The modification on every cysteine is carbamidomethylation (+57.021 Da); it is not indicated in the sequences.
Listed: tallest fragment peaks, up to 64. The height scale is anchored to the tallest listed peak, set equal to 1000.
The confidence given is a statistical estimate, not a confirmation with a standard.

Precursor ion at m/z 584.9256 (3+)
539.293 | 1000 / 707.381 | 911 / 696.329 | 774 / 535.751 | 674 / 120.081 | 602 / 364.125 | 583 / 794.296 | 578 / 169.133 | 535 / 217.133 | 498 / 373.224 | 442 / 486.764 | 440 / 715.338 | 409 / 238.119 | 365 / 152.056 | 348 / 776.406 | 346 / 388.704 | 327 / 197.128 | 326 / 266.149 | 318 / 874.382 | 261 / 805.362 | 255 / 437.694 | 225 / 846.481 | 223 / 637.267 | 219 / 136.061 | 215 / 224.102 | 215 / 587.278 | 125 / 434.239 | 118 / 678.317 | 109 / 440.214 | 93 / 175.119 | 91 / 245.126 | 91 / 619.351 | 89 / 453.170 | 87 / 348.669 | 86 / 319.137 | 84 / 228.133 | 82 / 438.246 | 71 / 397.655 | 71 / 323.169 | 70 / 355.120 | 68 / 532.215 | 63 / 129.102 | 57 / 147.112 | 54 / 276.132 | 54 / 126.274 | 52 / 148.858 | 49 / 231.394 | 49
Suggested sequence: LNDPFQPFPGNDS(+79.97)PK (prob. 0.90)
Modifications: phosphorylation on S13; Formula: C76H110N19O27P; Calculated mass: 1751.7556 Da; Error: -0.4 ppm; Intensity explained: 23%; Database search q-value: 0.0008; Protein match: Epidermal growth factor receptor substrate 15 (EPS15, P42566); Position in protein: 802-816; Species: Homo sapiens; Residues whose order the peaks leave open: L1-N2, D3-P4, P7-F8, P9-P14
Assigned peaks: 147.112 is y1; 794.296 is y7; 397.655 is y7^2; 228.133 is b2; 440.214 is b4; 587.278 is b5; 715.338 is b6; 129.102 is y1-18; 696.329 is y7-98; 348.669 is y7-98^2; 120.081 is F immonium

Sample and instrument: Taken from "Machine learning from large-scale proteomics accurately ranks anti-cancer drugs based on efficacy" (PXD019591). Species of origin: Homo sapiens. Recorded for this sample: material: cancer cell line. The digestion used trypsin. Acquisition instrument: Q Exactive Plus.